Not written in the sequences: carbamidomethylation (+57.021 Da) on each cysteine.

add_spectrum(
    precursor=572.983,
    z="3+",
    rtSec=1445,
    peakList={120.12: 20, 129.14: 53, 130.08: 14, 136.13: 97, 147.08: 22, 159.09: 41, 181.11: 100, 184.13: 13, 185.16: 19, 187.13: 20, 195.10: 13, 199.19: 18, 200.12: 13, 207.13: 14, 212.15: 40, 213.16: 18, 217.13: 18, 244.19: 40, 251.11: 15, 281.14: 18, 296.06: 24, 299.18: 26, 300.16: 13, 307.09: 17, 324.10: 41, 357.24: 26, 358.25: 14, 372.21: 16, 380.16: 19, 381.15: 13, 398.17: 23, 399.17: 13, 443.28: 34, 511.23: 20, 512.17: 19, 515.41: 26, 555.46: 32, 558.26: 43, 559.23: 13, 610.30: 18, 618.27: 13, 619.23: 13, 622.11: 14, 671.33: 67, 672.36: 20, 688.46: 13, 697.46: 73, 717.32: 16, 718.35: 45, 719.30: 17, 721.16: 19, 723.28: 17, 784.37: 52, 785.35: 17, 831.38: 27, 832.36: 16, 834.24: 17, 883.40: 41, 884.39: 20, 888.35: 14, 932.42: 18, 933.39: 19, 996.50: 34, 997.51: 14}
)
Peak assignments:
* 129.14 = y1-H2O
* 136.13 = immonium Y
* 147.08 = y1
* 244.19 = y2
* 296.06 = a2
* 324.10 = b2
* 372.21 = y3
* 443.28 = y4
* 558.26 = y5
* 559.23 = y5 13C
* 622.11 = b5
* 671.33 = y6
* 672.36 = y6 13C
* 697.46 = y13²⁺
* 721.16 = b6
* 784.37 = y7
* 785.35 = y7 13C
* 834.24 = b7
* 883.40 = y8
* 884.39 = y8 13C
* 933.39 = b8
* 996.50 = y9
* 997.51 = y9 13C
Rank 1: YCPNSVLVIIDAKPK
Conf.: firm, 99%
Intensity explained: 47%; Bond coverage: 11 of 14; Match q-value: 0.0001; From protein: 26S proteasome non-ATPase regulatory subunit 7 (Rpn8, P26270); Position in protein: 118-132; Order not fixed by the main ion series: Y1-C2, P3-S5

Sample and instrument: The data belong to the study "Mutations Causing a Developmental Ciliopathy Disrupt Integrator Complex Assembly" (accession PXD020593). The study's record names Drosophila melanogaster and Homo sapiens. Experimental condition: strain: S2. Digest: trypsin. Instrument for these spectra: Orbitrap Fusion. Fragment masses are of low resolution, good to about 0.5 m/z.